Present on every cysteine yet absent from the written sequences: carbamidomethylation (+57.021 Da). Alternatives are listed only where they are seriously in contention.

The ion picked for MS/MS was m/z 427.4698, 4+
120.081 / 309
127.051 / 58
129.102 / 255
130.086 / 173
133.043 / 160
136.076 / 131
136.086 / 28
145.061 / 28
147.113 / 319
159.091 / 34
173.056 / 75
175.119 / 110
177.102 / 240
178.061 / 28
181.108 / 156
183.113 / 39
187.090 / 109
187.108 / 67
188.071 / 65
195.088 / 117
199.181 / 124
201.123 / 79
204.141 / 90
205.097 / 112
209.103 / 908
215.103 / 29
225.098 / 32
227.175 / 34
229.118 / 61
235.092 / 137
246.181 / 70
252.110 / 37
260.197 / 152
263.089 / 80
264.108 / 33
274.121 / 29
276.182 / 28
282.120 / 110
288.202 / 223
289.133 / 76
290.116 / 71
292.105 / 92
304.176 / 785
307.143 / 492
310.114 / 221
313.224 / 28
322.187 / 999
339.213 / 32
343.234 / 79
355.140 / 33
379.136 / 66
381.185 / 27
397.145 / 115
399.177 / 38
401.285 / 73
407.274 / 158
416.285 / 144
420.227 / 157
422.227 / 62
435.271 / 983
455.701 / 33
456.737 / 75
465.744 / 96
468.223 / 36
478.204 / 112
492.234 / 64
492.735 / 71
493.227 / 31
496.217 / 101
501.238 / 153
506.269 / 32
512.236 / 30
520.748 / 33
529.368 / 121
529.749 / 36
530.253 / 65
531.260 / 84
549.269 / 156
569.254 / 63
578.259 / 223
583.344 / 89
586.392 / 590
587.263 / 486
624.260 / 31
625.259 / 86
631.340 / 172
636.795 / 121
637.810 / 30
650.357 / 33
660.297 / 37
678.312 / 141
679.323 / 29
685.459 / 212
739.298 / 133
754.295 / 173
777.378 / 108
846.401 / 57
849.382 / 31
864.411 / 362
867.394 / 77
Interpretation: HAIIVDGHSVEELCK, probability 99%
Molecular formula: C73H119N21O24S
Calculated mass: 1705.8458 Da
Mass error: +2.5 ppm
Share of listed intensity explained: 65%
Cleavages seen: 13 of 14
Organism: Homo sapiens
Neutral mass: 1705.850 Da
Residues whose order the peaks leave open: H1-A2
Annotated peaks: 147.11 [y1], 307.14 [y2], 420.23 [y3], 549.27 [y4], 678.31 [y5], 777.38 [y6], 864.41 [y7], 501.24 [y8^2+], 529.75 [y9^2+], 587.26 [y10^2+], 636.80 [y11^2+], 209.10 [b2], 322.19 [b3], 435.27 [b4], 422.23 [b8^2+], 465.74 [b9^2+], 129.10 [y1-H2O], 130.09 [y1-NH3], 289.13 [y2-H2O], 290.12 [y2-NH3], 531.26 [y4-H2O], 660.30 [y5-H2O], 846.40 [y7-H2O], 492.23 [y8-H2O^2+], 520.75 [y9-H2O^2+], 578.26 [y10-H2O^2+], 304.18 [b3-H2O], 456.74 [b9-H2O^2+], 506.27 [b10-H2O^2+], 181.11 [a2], 407.27 [a4], 145.06 [internal DG-CO], 173.06 [internal DG], 187.11 [internal SV], 195.09 [internal GH], 199.18 [internal II-CO], 201.12 [internal VE-CO], 215.10 [internal VD], 225.10 [internal HS], 227.18 [internal II], 229.12 [internal VE], 264.11 [internal GHS-H2O], 274.12 [internal LC], 282.12 [internal GHS], 310.11 [internal DGH], 381.19 [internal GHSV], 397.15 [internal DGHS], 133.04 [Imm-C(cam)], 492.74 [y8-H2O^2+ isotope]

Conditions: The sample was obtained from Homo sapiens. Conditions of this sample: material: peripheral blood mononuclear cell nuclear extract; treatment: none (nuclear proteome); extract: nuclear extract, FASP digest; method: label-free, SAX fractionation; fraction: SAX pH 6. The fragments were produced by HCD.